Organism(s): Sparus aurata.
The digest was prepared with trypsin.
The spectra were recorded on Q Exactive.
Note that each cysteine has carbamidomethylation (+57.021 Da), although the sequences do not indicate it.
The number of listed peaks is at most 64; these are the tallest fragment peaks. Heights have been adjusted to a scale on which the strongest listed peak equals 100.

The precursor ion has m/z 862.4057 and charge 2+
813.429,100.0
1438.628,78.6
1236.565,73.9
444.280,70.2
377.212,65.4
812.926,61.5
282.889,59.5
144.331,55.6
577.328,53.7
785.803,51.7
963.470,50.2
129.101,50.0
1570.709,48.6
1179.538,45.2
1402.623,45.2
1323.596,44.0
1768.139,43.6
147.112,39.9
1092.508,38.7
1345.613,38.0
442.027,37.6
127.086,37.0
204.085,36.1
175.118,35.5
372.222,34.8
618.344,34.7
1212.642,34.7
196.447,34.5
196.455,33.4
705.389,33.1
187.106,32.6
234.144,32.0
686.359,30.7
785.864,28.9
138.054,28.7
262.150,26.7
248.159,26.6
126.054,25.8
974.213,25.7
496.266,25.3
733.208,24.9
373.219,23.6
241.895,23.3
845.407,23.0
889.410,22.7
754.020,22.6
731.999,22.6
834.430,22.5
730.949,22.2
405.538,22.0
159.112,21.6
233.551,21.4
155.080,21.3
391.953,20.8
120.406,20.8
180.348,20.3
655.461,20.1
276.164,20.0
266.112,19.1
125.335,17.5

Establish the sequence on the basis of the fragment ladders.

The uncharged mass of the precursor at m/z 862.4057 (2+) is 1722.797 Da.

y series (read from the C-terminus; start 19.018, water plus a proton):
y1 175.118: +156.100 = R
y2 276.164: +101.046 = T
y3 377.212: +101.048 = T
y5 577.328: +200.116 = maybe L/I + S, or T + V; order not shown
y6 705.389: +128.061 = Q
y7 834.430: +129.041 = E
y8 963.470: +129.040 = E
y9 1092.508: +129.038 = E
y10 1179.538: +87.030 = S
y11 1236.565: +57.027 = G
y12 1323.596: +87.031 = S
y13 1438.628: +115.032 = D
Interval from the last y ion to the full peptide (MH+): 285.18 = an open gap

Combined: <gap 285.18>DSGSEEEQ<gap 200.116>TTR. These steps give only the mass of each gap.

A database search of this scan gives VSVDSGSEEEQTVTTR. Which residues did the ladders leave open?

Gap 285.18 -> VSV (285.169)
Gap 200.116 -> TV (200.116)
Calculated mass 1722.791 Da; observed 1722.797 Da.

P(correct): 99%
Identified fragments: a2 (159.112), y1 (175.118), b2 (187.106), y2 (276.164), y3 (377.212), y5 (577.328), y6 (705.389), y7 (834.430), y8 (963.470), y9 (1092.508), y10 (1179.538), y11 (1236.565), y12 (1323.596), y13 (1438.628)